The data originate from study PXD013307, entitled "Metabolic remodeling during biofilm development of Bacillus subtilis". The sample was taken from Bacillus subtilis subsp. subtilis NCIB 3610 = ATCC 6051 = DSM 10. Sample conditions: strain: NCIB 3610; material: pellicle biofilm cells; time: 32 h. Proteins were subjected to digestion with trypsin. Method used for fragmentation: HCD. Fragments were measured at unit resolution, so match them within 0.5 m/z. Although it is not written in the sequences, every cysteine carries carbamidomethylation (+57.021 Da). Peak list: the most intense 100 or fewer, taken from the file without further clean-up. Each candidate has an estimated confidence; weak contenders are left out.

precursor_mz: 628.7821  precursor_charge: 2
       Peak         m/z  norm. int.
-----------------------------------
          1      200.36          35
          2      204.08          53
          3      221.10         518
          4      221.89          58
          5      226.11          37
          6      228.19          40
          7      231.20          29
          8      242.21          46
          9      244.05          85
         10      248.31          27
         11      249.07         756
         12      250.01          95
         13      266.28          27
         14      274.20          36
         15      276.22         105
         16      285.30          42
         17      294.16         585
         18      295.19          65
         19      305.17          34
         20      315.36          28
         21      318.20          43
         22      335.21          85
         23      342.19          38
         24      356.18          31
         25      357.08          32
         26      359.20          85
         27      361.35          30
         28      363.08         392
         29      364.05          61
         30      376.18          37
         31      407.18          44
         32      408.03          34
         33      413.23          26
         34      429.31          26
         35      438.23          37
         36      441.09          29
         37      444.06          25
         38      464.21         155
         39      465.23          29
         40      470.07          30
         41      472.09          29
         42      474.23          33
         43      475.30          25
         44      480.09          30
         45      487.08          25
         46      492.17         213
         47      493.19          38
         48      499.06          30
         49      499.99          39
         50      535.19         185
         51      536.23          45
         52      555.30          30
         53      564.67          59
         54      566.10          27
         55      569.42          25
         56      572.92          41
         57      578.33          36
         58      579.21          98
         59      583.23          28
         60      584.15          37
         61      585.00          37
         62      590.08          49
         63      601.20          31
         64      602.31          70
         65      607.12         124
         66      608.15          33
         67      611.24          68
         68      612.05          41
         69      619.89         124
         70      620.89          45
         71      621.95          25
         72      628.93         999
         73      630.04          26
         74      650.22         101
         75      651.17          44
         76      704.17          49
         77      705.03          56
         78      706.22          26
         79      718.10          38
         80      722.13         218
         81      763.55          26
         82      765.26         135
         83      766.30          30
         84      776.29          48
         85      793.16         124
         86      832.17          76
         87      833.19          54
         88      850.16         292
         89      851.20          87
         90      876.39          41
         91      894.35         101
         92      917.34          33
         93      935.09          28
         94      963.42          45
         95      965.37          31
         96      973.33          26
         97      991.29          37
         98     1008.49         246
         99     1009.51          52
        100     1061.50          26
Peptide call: (-17.03)-QHNEDDAGIFK (99%)
PTMs: cyclisation to pyroglutamate on the N-terminus
Chemical formula: C54H77N15O20
Theoretical neutral mass: 1255.5469 Da
Precursor mass error: +2.2 ppm
Bond coverage: 8 of 10
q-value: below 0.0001
Species: Bacillus subtilis
Peak assignments: 221.10 [a2+] | 249.07 [b2+] | 294.16 [y2+] | 335.21 [a3+] | 363.08 [b3+] | 364.05 [b3+ iso1] | 407.18 [y3+] | 464.21 [y4+] | 465.23 [y4+ iso1] | 492.17 [b4+] | 493.19 [b4+ iso1] | 535.19 [y5+] | 536.23 [y5+ iso1] | 590.08 [b5-NH3+] | 607.12 [b5+] | 608.15 [b5+ iso1] | 619.89 [precursor-H2O++] | 650.22 [y6+] | 651.17 [y6+ iso1] | 704.17 [b6-H2O+] | 722.13 [b6+] | 765.26 [y7+] | 766.30 [y7+ iso1] | 793.16 [b7+] | 832.17 [b8-H2O+] | 850.16 [b8+] | 851.20 [b8+ iso1] | 876.39 [y8-H2O+] | 894.35 [y8+] | 1008.49 [y9+] | 1009.51 [y9+ iso1]